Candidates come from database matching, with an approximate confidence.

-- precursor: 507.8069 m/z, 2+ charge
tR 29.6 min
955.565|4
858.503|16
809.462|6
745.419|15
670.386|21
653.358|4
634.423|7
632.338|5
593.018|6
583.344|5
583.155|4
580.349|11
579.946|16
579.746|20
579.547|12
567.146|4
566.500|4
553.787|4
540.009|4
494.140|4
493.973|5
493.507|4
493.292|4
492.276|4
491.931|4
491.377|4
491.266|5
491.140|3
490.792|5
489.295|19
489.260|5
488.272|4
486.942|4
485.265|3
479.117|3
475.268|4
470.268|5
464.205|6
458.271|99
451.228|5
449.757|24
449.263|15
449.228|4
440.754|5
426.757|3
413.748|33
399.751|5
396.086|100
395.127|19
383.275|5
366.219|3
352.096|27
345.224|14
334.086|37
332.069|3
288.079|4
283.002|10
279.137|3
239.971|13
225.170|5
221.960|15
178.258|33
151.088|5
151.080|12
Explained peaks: y3 = 345.224, y6 = 632.338, y7 = 745.419, y8 = 858.503, b3 = 383.275, b6 = 670.386, b7 2+ = 413.748, b8 2+ = 449.263, b6-NH3 = 653.358, b7-NH3 = 809.462, b8-NH3 2+ = 440.754
Peptide candidates:
1) RLLSAERAV [99%]
Formula: C43H79N15O13
Error: +1.1 ppm
Share of listed intensity explained: 18%
Cleavages seen: 6 of 8
Taxon: Homo sapiens
Order taken from the database: S4-E6

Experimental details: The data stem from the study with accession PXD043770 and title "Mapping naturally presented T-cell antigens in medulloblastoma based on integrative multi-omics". Species sampled: Homo sapiens. Sample conditions: material: brain tumor tissue; clinical group: medulloblastoma; extract: HLA class I immunoprecipitation (W6/32). A protease was not used on the sample before the peptides were measured. Fragmentation was carried out by CID, with Orbitrap Fusion Lumos as the instrument.